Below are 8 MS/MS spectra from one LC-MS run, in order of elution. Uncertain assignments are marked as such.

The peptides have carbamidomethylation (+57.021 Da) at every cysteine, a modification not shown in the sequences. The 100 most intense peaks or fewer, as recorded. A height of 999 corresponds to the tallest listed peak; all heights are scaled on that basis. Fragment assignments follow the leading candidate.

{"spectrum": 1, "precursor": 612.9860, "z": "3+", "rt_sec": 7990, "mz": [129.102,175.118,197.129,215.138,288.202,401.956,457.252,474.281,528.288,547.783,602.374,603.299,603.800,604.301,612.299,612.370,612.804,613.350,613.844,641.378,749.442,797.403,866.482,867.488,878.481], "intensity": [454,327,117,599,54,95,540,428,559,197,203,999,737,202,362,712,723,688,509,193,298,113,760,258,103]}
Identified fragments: 175.118 y1, 457.252 y4, 528.288 y5, 641.378 y6, 866.482 y8, 797.403 y14^2+, 215.138 a2, 867.488 y8 isotope
Sequence: ELANYEHLPQLAGPQR via the M+1 peak, 0.90

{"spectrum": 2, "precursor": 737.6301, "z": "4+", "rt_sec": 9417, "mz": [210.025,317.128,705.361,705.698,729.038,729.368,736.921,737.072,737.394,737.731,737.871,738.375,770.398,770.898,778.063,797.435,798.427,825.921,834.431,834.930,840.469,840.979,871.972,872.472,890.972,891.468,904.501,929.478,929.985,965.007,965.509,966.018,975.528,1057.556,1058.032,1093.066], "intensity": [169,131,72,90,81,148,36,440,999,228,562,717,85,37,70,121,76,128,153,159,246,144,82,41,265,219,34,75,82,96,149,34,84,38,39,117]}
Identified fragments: 871.972 y16^2+, 929.478 y17^2+, 965.007 y18^2+, 1057.556 y20^2+, 705.361 y20^3+, 1093.066 y21^2+, 729.038 y21^3+, 778.063 y22^3+, 705.698 y20^3+ isotope, 729.368 y21^3+ isotope, 872.472 y16^2+ isotope, 929.985 y17^2+ isotope, 965.509 y18^2+ isotope, 966.018 y18^2+ 2nd isotope
Sequence: VSLDQAFAGQADSPLHVHLGQGLSRGER via the M+2 peak, 0.60 or something else, 0.40

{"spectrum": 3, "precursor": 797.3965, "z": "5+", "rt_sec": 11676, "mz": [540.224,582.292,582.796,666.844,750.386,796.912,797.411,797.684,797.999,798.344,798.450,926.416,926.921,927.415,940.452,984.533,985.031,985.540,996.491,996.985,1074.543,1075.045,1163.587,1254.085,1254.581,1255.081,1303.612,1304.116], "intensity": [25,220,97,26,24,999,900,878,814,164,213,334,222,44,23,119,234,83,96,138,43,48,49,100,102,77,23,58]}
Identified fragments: 996.491 y16^2+, 1074.543 y18^2+, 1254.085 y21^2+, 1303.612 y22^2+, 750.386 b8, 1163.587 b12, 582.292 b12^2+, 582.796 b12^2+ isotope, 996.985 y16^2+ isotope, 1075.045 y18^2+ isotope, 1254.581 y21^2+ isotope, 1255.081 y21^2+ 2nd isotope, 1304.116 y22^2+ isotope
Sequence: HNLALGGSVENAIVVDEDGVLNEDGLRYEDEFVKHK via the M+2 peak, 0.55 or something else, 0.45

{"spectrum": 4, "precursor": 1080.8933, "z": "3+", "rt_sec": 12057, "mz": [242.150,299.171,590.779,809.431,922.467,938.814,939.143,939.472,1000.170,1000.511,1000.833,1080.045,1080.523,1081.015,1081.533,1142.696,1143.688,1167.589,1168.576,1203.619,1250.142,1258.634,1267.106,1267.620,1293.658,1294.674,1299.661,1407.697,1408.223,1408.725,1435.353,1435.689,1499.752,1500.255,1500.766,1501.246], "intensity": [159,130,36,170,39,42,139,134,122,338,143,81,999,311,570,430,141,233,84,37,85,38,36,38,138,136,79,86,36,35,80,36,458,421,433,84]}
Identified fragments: 1167.589 y10, 809.431 y14^2+, 922.467 y16^2+, 1267.106 y22^2+, 1407.697 y25^2+, 1499.752 y27^2+, 1000.170 y27^3+, 242.150 b2, 1168.576 b11, 1258.634 y22-NH3^2+, 299.171 internal-IQG, 1000.511 y27^3+ isotope, 1500.255 y27^2+ isotope, 1500.766 y27^2+ 2nd isotope
Sequence: LQPSPAIQGEFEVPEHLSLPCTLHAALER via the M+1 peak, 0.90

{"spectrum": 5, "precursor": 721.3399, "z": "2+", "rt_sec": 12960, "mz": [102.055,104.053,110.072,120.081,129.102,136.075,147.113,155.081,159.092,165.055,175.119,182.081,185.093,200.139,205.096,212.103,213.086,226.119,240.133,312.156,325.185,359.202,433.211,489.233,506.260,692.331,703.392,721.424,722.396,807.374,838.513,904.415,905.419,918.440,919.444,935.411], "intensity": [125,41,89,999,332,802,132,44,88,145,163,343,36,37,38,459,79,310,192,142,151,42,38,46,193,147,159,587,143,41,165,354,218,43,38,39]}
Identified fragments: 182.081 y1, 506.260 y4, 205.096 b2, 433.211 b4, 935.411 b8, 489.233 y4-NH3, 212.103 internal-PN, 325.185 internal-PNL, 102.055 E immonium, 104.053 M immonium, 120.081 F immonium, 136.075 Y immonium
Sequence: FGVELEMEPNLY via the M+1 peak, 0.75 or something else, 0.25

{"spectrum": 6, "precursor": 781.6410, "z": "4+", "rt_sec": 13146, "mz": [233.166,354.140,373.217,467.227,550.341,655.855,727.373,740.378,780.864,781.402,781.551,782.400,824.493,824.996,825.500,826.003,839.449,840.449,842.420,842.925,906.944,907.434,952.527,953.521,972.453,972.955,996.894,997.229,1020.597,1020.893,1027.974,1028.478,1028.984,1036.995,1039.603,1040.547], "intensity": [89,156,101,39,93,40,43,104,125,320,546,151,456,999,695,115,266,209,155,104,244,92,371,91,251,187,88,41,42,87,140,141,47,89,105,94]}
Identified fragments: 373.217 y3, 842.420 y14^2+, 906.944 y15^2+, 972.453 y16^2+, 1036.995 y17^2+, 740.378 b6, 839.449 b7, 952.527 b8, 1027.974 y17-H2O^2+, 840.449 b7 isotope, 842.925 y14^2+ isotope, 953.521 b8 isotope, 972.955 y16^2+ isotope, 1028.478 y17-H2O^2+ isotope, 1028.984 y17-H2O^2+ 2nd isotope
Sequence: KFFPGYVLVQ[+0.9840]MEMNEGTWHLVKDTPR, 0.40 or something else, 0.60

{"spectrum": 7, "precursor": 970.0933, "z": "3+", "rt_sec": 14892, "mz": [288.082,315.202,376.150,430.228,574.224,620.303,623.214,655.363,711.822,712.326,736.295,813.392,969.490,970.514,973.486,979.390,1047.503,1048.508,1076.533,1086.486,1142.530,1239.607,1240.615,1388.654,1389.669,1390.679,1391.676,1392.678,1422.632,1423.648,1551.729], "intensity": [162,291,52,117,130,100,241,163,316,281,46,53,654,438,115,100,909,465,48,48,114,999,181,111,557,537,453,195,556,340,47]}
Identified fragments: 813.392 y7, 1047.503 y9, 1422.632 y12, 711.822 y12^2+, 1142.530 y20^2+, 288.082 b3, 623.214 b6, 736.295 b7, 376.150 internal-PYD, 712.326 y12^2+ isotope, 1048.508 y9 isotope
Sequence: DGDFGMIFADTWGAPYDPHSFVSSMR via the M+2 peak, 0.60 or something else, 0.40

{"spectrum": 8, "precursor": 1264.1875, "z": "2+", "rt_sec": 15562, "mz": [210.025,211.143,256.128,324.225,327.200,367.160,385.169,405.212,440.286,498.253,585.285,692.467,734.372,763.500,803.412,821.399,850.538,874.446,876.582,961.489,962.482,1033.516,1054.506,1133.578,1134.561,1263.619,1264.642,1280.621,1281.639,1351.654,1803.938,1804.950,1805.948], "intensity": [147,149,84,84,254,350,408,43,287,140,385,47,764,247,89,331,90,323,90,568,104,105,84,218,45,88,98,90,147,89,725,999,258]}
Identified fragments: 734.372 y7, 821.399 y8, 440.286 b5, 763.500 b8, 876.582 b9, 874.446 y9-H2O, 256.128 internal-ASP, 324.225 internal-PLL, 327.200 internal-AALA, 385.169 internal-PASE, 498.253 internal-PASEL
Sequence: LAALAPLLLSAAEELSAASPASELFA via the M+1 peak, 0.60 or something else, 0.40

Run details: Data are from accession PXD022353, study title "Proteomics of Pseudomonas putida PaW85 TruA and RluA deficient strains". organism=Pseudomonas putida KT2440. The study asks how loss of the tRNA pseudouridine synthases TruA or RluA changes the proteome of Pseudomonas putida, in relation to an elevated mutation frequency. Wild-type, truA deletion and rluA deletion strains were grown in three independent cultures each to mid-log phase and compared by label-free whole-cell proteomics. Proteins were subjected to digestion with trypsin. Instrument | LTQ Orbitrap XL.